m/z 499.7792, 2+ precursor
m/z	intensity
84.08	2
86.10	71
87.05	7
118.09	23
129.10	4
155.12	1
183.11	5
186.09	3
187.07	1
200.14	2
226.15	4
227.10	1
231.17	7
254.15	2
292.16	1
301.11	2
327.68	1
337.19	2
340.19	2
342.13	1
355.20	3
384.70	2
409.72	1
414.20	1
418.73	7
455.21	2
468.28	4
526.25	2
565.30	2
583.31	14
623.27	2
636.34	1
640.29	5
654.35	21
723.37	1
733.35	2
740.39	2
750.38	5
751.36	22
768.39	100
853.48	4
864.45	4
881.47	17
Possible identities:
1) KPELDANIV	firm
Modified residues: none | Theoretical neutral mass: 997.5444 Da | Precursor mass error: -0.6 ppm | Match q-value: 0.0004 | Observed mass: 997.544 Da | Order not fixed by the main ion series: K1-P2
Annotated peaks:
84.08 immonium K-NH3
86.10 immonium L/I
87.05 immonium N
118.09 y1
186.09 int AN
187.07 int DA
226.15 b2
227.10 int PE
231.17 y2
292.16 b5++
301.11 int DAN
327.68 b6++
337.19 b3-H2O
340.19 int PEL
355.20 b3
384.70 b7++
414.20 int LDAN
455.21 int PELD
468.28 b4
526.25 int PELDA
565.30 b5-H2O
583.31 b5
636.34 b6-H2O
640.29 int PELDAN
654.35 b6
740.39 a7
750.38 b7-H2O
751.36 b7-NH3
768.39 b7
853.48 a8
864.45 b8-NH3
881.47 b8

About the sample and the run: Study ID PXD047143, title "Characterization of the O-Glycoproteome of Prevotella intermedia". In terms of species, the sample is from Prevotella intermedia ATCC 25611 = DSM 20706. Recorded for this sample: strain: ATCC 25611. The proteins had been digested by trypsin. The experiment used Orbitrap Fusion Lumos as its mass spectrometer.